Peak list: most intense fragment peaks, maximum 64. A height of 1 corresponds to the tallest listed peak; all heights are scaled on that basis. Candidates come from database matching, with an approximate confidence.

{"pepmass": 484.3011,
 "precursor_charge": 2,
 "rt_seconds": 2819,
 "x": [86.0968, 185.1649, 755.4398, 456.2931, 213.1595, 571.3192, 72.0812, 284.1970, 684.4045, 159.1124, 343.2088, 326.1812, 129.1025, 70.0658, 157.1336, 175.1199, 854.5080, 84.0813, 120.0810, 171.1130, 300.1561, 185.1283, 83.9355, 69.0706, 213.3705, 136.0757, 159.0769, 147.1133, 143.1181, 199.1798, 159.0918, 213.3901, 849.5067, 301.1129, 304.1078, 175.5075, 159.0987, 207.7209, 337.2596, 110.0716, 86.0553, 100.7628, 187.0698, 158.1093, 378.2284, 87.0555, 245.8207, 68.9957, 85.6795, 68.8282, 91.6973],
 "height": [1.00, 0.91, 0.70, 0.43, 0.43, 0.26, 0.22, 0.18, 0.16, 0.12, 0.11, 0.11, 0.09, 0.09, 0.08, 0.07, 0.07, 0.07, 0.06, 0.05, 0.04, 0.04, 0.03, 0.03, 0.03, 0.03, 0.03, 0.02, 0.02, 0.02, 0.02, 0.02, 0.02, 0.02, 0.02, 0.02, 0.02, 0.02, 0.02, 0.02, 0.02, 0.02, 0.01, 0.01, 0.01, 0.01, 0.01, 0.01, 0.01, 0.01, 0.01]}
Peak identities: 175.12 y1 +R; 343.21 y3 +PA; 456.29 y4 +L; 571.32 y5 +D; 684.40 y6 +L; 755.44 y7 +A; 378.23 y7++; 854.51 y8 +V; 213.16 b2 +IV; 284.20 b3 +A; 326.18 y3-NH3; 185.16 a2; 143.12 VA-CO internal; 157.13 AL-CO internal; 171.11 VA internal; 185.13 AL internal; 300.16 ALD internal; 70.07 imm(P); 72.08 imm(V); 86.10 imm(L/I)
Best match: IVALDLPAR
Reliability: 99%
Molecular formula: C44H78N12O12 | Calculated monoisotopic mass: 966.5862 Da | Share of listed intensity explained: 85% | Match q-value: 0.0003 | Precursor neutral mass: 966.588 Da | Residues whose order the peaks leave open: P7-A8

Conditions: This one is from Maribacter sp. MAR_2009_72. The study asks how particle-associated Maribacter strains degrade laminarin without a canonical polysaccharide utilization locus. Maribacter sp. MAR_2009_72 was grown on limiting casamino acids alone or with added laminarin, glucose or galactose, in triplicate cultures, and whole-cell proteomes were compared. Conditions of this sample: strain: MAR_2009_72 (DSM 29384); material: cells; medium: HaHa_100V with 0.3 g/L casamino acids; treatment: galactose; dose: 2 g/L; time: harvest at OD600 0.25. Enzymatic digestion was performed using trypsin. Instrument and fragmentation method: Q Exactive HF, HCD.